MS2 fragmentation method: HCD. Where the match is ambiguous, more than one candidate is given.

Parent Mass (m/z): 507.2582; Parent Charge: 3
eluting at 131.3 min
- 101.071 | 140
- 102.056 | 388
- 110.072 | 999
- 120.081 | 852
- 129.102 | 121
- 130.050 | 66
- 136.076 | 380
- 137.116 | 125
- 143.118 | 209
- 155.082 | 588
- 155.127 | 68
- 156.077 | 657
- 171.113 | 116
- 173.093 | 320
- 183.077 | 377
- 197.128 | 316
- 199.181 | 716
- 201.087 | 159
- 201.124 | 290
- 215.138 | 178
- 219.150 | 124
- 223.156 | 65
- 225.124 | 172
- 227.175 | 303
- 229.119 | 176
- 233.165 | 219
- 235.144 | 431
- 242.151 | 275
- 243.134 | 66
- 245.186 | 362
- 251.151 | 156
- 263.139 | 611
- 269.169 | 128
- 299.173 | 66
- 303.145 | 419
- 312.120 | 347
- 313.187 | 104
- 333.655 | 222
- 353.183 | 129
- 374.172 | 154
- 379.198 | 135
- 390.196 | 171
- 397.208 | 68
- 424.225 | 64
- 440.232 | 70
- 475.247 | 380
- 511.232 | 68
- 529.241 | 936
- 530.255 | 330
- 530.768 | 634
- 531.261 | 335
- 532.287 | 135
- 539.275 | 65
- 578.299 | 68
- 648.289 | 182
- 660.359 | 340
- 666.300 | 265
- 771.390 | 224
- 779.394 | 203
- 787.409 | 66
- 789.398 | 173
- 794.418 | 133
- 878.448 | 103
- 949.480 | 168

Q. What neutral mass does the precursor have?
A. 1518.753 Da = 3 × (m/z − 1.00728).

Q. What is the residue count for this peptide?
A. It has 13 residues.

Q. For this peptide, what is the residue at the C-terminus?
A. Histidine, H.

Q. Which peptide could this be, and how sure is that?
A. EAELQAVLHPEFH
How sure: confident, 99%

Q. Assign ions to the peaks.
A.
156.077	y1
303.145	y2
529.241	y4
666.300	y5
333.655	y5^2+
390.196	y6^2+
878.448	y7
475.247	y8^2+
539.275	y9^2+
201.087	b2
511.232	y4-H2O
648.289	y5-H2O
530.768	y9-NH3^2+
183.077	b2-H2O
312.120	b3-H2O
102.056	a1
173.093	a2
143.118	internal-AV-CO
171.113	internal-AV
215.138	internal-EL-CO
223.156	internal-LH-CO
225.124	internal-EL-H2O
242.151	internal-LQ
243.134	internal-EL
251.151	internal-LH
299.173	internal-QAV
313.187	internal-LQA
374.172	internal-PEF
101.071	Imm-Q
110.072	Imm-H
120.081	Imm-F

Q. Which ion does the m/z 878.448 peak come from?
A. What appears at m/z 878.448 is y7, namely the last 7 residues (VLHPEFH), charge 1+.